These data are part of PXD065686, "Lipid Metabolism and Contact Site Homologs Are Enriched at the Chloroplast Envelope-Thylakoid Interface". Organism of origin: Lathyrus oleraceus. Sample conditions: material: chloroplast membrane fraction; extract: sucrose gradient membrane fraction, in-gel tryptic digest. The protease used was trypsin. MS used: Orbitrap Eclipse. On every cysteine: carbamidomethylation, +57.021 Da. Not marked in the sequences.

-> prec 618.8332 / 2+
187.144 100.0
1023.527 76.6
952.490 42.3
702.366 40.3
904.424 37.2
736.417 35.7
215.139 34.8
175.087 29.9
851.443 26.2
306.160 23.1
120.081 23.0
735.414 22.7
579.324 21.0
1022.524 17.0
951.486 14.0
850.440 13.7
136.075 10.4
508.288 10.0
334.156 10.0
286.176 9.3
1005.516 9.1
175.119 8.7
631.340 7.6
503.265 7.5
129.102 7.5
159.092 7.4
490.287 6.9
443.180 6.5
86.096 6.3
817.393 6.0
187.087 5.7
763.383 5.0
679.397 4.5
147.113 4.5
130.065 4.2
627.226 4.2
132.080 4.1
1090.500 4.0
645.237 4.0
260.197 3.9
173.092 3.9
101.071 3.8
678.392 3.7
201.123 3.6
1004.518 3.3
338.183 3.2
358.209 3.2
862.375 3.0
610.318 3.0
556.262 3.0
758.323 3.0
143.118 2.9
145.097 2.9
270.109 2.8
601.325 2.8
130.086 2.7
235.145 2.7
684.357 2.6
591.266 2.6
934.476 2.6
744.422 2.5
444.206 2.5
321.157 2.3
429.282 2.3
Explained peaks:
- 86.096: immonium L/I
- 136.075: immonium Y
- 175.119: y1
- 187.144: a2
- 215.139: b2
- 286.176: b3
- 321.157: y2-17
- 338.183: y2
- 508.288: y4
- 579.324: y5
- 610.318: precursor-17^2+
- 678.392: y6
- 735.414: y7
- 850.440: y8
- 951.486: y9
- 1004.518: y10-18
- 1022.524: y10
Proposed sequence: TLATDGVAGLYR
Match confidence: firm, 99%
Elemental formula: C54H89N15O18
Intensity explained: 36%
Backbone bonds with an ion: 9 of 11
Source protein: ADP/ATP translocase (KIW84_055775, A0A9D5AIV8)
Position in protein: 238-249
Taxon: Pisum sativum
Residues the ladder does not order: T1-L2, G9-L10